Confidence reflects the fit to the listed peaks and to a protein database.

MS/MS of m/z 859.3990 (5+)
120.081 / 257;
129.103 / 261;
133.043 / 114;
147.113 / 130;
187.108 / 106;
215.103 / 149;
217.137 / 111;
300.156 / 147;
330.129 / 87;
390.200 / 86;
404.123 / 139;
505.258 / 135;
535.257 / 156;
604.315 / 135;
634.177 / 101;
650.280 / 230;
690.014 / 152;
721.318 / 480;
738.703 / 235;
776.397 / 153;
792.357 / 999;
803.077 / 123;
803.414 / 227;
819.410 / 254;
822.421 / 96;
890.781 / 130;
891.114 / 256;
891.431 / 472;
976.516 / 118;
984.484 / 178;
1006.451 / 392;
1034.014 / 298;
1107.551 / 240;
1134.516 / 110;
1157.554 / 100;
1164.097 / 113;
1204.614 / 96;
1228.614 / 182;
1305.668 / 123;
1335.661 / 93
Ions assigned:
- y1, 147.113
- y4, 535.257
- y5, 650.280
- y6, 721.318
- y7, 792.357
- y8, 891.431
- y9, 1006.451
- y10, 1134.516
- b16^2, 984.484
- b17^2, 1034.014
- b18^2, 1107.551
- b18^3, 738.703
- b19^2, 1164.097
- b19^3, 776.397
- b20^2, 1228.614
- b20^3, 819.410
- b22^2, 1335.661
- b22^3, 890.781
- y1-18, 129.103
- a2, 217.137
- VD-28 internal, 187.108
- VD internal, 215.103
- DVD internal, 330.129
- FLE internal, 390.200
- DC[Carbamidomethyl]Q internal, 404.123
- imm(F), 120.081
- imm(C(cam)), 133.043
- b22^3 isotope, 891.114
Shortlist:
  MIKPFFHSLC[Carbamidomethyl]DKYSNVVFLEVDVDDC[Carbamidomethyl]QDVAADC[Carbamidomethyl]EVK - 90%
Modified residues: carbamidomethylation on C10, carbamidomethylation on C26 and carbamidomethylation on C33
Elemental formula: C188H286N46O61S4
Theoretical neutral mass: 4291.9574 Da
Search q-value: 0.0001
From protein: Thioredoxin (Txn, P10639)
Residues: 37-72
Taxon: Mus musculus

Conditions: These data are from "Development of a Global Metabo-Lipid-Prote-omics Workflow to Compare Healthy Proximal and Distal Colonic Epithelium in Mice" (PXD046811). The sample is from Mus musculus. Recorded for this sample: genotype: wild type; health: healthy. Protein cleavage by trypsin. The instrument was Q Exactive HF-X, and the fragmentation method was HCD.